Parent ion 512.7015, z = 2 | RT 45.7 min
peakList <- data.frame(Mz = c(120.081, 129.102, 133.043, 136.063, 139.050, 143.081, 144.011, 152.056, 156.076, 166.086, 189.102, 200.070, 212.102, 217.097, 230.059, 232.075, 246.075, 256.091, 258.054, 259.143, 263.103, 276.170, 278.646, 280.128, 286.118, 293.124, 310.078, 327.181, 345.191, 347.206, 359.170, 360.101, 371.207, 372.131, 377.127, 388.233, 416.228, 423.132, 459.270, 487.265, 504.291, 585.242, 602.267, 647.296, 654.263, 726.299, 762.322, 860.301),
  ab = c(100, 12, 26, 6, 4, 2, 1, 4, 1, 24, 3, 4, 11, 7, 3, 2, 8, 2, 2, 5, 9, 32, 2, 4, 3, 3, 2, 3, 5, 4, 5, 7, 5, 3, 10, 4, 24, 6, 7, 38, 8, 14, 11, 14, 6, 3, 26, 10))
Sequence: KFS[+79.9663]AAC[+57.0215]NF [near certain]
PTMs: phosphorylation on S3 and carbamidomethylation on C6; Molecular formula: C42H62N11O15PS; Mass error: -0.1 ppm; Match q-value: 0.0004; Protein: Endonuclease/exonuclease/phosphatase family domain-containing protein 1 (EEPD1, Q7L9B9); Protein positions: 23-30; Taxon: Homo sapiens; Observed mass: 1023.388 Da
Interpreted peaks: 120.08 [immonium F], 487.27 [b5-H3PO4], 276.17 [b2], 133.04 [immonium C(cam)], 166.09 [y1], 416.23 [b4-H3PO4], 585.24 [b5], 647.30 [b6-H3PO4], 263.10 [y2-NH3], 423.13 [y3-NH3], 259.14 [b2-NH3], 345.19 [b3-H3PO4], 280.13 [y2], 293.12 [b5++], 232.08 [int. AC[+57.0215]], 310.08 [int. S[+79.9663]AA], 143.08 [int. AA]

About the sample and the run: The sample was obtained from Homo sapiens. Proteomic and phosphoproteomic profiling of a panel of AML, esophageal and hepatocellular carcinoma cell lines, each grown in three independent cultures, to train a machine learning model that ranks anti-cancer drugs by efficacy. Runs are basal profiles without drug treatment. Sample conditions: material: cancer cell line. Protein digestion was performed with trypsin. Tandem mass spectra were obtained on Q Exactive Plus.